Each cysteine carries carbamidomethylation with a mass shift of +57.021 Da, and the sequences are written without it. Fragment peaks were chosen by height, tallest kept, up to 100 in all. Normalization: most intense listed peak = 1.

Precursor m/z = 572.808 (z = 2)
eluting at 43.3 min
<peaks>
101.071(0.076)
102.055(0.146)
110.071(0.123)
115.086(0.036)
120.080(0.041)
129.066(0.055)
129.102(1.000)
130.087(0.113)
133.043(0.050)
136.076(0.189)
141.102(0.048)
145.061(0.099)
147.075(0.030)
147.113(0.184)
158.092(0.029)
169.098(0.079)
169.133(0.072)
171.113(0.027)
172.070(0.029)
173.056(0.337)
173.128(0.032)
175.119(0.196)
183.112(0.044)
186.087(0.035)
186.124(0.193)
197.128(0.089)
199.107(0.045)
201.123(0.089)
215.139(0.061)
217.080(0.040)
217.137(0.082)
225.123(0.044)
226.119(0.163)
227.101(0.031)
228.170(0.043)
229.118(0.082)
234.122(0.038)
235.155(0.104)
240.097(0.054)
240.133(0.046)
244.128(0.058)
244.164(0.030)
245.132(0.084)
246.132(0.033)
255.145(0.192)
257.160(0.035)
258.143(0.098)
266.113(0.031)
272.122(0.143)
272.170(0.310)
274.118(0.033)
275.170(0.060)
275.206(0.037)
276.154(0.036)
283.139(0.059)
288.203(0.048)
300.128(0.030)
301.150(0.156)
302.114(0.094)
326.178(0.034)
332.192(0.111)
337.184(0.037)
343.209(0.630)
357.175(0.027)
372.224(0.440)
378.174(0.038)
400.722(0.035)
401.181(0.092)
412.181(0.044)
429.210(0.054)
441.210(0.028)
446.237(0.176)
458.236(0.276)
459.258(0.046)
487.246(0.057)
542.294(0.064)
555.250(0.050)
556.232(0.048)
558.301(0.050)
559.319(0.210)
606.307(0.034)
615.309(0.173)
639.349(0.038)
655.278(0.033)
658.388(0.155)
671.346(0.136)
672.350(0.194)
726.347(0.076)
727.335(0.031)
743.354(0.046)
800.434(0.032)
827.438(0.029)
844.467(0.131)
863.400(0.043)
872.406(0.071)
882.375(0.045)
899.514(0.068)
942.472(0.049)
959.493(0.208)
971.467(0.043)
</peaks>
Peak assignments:
m/z 147.113: y1 +K
m/z 275.170: y2 +Q
m/z 332.192: y3 +G
m/z 446.237: y4 +N
m/z 559.319: y5 +I
m/z 658.388: y6 +V
m/z 844.467: y7 +W
m/z 959.493: y8 +D
m/z 186.124: b2 +GK
m/z 301.150: b3 +D
m/z 129.102: y1-H2O
m/z 130.087: y1-NH3
m/z 257.160: y2-H2O
m/z 258.143: y2-NH3
m/z 429.210: y4-NH3
m/z 542.294: y5-NH3
m/z 827.438: y7-NH3
m/z 942.472: y8-NH3
m/z 169.098: b2-NH3
m/z 283.139: b3-H2O
m/z 300.128: int. NGQ
m/z 401.181: int. DWV
m/z 101.071: imm Q
Assignment: GKDWVINGQK
Estimated confidence: 99%
Runners-up: none close
Mods: none
Calculated monoisotopic mass: 1143.6037 Da
Cleavages seen: 8 of 9
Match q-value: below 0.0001
Neutral mass: 1143.601 Da

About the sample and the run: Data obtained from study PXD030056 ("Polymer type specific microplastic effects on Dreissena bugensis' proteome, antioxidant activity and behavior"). Species: Dreissena rostriformis bugensis. Recorded for this sample: material: digestive gland. Cleavage enzyme: trypsin. These spectra were measured on Q Exactive HF-X.